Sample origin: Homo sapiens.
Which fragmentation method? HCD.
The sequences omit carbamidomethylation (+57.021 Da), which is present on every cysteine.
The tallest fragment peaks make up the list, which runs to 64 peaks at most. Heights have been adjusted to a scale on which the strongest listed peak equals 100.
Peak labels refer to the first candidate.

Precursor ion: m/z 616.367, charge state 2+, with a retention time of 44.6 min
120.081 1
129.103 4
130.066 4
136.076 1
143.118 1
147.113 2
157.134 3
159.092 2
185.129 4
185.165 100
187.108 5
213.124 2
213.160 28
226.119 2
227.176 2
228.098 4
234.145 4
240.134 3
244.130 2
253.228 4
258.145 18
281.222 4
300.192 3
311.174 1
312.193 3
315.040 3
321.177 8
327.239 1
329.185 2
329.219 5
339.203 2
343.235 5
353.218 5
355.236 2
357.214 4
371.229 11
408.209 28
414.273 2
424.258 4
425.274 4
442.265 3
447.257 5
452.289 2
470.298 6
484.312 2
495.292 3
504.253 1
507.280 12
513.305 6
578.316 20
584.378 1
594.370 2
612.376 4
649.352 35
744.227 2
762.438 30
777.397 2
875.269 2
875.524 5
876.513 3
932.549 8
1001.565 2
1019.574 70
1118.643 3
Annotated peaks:
| m/z | ion |
|---|---|
| 147.113 | y1 |
| 234.145 | y2 |
| 321.177 | y3 |
| 408.209 | y4 |
| 507.280 | y5 |
| 578.316 | y6 |
| 649.352 | y7 |
| 762.438 | y8 |
| 875.524 | y9 |
| 932.549 | y10 |
| 1019.574 | y11 |
| 1118.643 | y12 |
| 213.160 | b2 |
| 300.192 | b3 |
| 357.214 | b4 |
| 470.298 | b5 |
| 129.103 | y1-18 |
| 1001.565 | y11-18 |
| 339.203 | b4-18 |
| 452.289 | b5-18 |
| 185.165 | a2 |
| 329.219 | a4 |
| 157.134 | internal LA-28 |
| 185.129 | internal LA |
| 187.108 | internal VS |
| 226.119 | internal VSG-18 |
| 227.176 | internal LL |
| 240.134 | internal SGL-18 |
| 244.130 | internal VSG |
| 258.145 | internal SGL |
| 329.185 | internal AAVS |
| 355.236 | internal GLLA |
| 371.229 | internal SGLL |
Rank 1: IVSGLLAAVSSSK
Confidence: 99%
Alternatives: nothing close
Mods: none
Elemental formula: C54H98N14O18
Calculated mass: 1230.7184 Da
Share of listed intensity explained: 83%
Organism: Homo sapiens
Order taken from the database: none